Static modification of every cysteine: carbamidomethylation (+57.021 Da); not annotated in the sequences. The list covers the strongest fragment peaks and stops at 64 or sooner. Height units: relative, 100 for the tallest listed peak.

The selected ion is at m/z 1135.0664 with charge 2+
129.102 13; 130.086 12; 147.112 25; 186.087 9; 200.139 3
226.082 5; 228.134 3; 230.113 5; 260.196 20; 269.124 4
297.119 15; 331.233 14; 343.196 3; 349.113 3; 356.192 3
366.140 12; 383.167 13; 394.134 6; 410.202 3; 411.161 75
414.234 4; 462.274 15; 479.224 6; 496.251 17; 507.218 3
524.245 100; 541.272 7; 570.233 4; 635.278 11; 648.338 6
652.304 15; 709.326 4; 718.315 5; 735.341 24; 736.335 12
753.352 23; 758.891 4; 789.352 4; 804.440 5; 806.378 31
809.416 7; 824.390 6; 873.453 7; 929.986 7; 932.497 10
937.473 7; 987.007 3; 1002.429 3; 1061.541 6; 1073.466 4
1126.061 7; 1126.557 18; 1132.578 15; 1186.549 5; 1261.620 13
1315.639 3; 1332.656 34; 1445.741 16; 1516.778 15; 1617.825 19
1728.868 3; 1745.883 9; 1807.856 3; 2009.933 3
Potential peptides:
1. (pyro)-QNANLQTAIAEAEQRGEMALK: confident, 99%
PTMs: cyclisation to pyroglutamate on the N-terminus
Calculated monoisotopic mass: 2268.1168 Da
Precursor error: +0.6 ppm
Backbone bonds with an ion: 18 of 20
Interpreted peaks: 129.102 is y1-H2O, 130.086 is y1-NH3, 147.112 is y1, 186.087 is internal NA, 200.139 is internal NL-CO, 226.082 is b2, 228.134 is internal NL, 230.113 is internal QT, 260.196 is y2, 269.124 is a3, 297.119 is b3, 331.233 is y3, 343.196 is internal LQT, 356.192 is internal NLQ, 383.167 is a4, 394.134 is b4-NH3, 411.161 is b4, 414.234 is internal LQTA, 462.274 is y4, 496.251 is a5, 507.218 is b5-NH3, 524.245 is b5, 635.278 is b6-NH3, 648.338 is y6, 652.304 is b6, 735.341 is b7-H2O, 753.352 is b7, 758.891 is y14(2+), 804.440 is y7, 806.378 is b8-H2O, 809.416 is y15(2+), 824.390 is b8, 873.453 is y16(2+), 929.986 is y17(2+), 932.497 is y8, 937.473 is b9, 987.007 is y18(2+), 1061.541 is y9, 1126.061 is prec-H2O(2+), 1126.557 is prec-NH3(2+), 1132.578 is y10, 1261.620 is y11, 1315.639 is y12-NH3, 1332.656 is y12, 1445.741 is y13, 1516.778 is y14, 1617.825 is y15, 1728.868 is y16-NH3, 1745.883 is y16, 1807.856 is b17, 2009.933 is b19

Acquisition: Source species: Homo sapiens. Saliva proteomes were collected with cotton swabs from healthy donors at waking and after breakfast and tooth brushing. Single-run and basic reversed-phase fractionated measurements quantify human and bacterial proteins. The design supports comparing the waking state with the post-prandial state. Digested with trypsin. MS/MS fragmentation: HCD.